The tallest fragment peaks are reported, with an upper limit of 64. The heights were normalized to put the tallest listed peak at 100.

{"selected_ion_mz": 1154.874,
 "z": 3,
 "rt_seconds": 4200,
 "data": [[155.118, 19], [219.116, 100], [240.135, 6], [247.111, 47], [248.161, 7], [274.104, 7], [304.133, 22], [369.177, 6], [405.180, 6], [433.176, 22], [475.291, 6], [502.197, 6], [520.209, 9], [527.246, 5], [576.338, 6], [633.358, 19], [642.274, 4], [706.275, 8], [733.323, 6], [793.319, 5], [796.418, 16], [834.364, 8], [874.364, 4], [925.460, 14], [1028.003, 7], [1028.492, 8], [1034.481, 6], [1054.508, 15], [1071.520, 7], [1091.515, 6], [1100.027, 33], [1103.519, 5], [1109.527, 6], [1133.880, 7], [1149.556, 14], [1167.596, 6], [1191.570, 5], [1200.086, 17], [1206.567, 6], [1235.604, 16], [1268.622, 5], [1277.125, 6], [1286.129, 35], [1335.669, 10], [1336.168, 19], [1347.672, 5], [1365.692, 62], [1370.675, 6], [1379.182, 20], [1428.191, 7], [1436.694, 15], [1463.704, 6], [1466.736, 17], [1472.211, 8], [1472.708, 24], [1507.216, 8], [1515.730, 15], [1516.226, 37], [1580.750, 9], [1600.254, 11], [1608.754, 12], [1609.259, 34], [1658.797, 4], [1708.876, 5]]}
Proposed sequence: M[+15.9949]VGESADSVTATVGSGSSN[+0.9840]NKTPTLEEYGTNLTK - leaning, 80%; M[+15.9949]VGESADSVTATVGSGSSNN[+0.9840]KTPTLEEYGTNLTK - doubtful, 10%
Localization is not certain.
Precursor neutral mass: 3461.600 Da
Identified fragments for the first candidate: a2 = 219.12; b3-CH4SO = 240.14; b2 = 247.11; y2 = 248.16; internal GES = 274.10; b3 = 304.13; b4-CH4SO = 369.18; a4 = 405.18; b4 = 433.18; y4 = 475.29; b5-H2O = 502.20; b5 = 520.21; b6-CH4SO = 527.25; y5 = 576.34; y6 = 633.36; b7-CH4SO = 642.27; b7 = 706.28; y7 = 796.42; b9-H2O = 874.36; y8 = 925.46; y19++ = 1028.00; y9 = 1054.51; y20++ = 1071.52; y21-NH3++ = 1091.52; y21++ = 1100.03; y22++ = 1149.56; y10 = 1167.60; y23-NH3++ = 1191.57; y23++ = 1200.09; y24++ = 1235.60; y25-H2O++ = 1277.13; y25++ = 1286.13; y26++ = 1335.67; y26++ M+1 = 1336.17; y12-H2O = 1347.67; y12 = 1365.69; y27-NH3++ = 1370.68; y27++ = 1379.18; y28-NH3++ = 1428.19; y28++ = 1436.69; y29-NH3++ = 1463.70; y13 = 1466.74; y29++ = 1472.21; y29++ M+1 = 1472.71; y30-NH3++ = 1507.22; y30++ = 1515.73; y30++ M+1 = 1516.23; y32-NH3++ = 1600.25; y32++ = 1608.75; y32++ M+1 = 1609.26; y15 = 1708.88

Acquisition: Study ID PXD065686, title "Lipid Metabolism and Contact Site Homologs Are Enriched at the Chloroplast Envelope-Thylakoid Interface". Taxon: Lathyrus oleraceus. The sample: material: chloroplast membrane fraction; extract: sucrose gradient membrane fraction, in-gel tryptic digest. The digest was prepared with trypsin. The experiment used Orbitrap Eclipse as its mass spectrometer.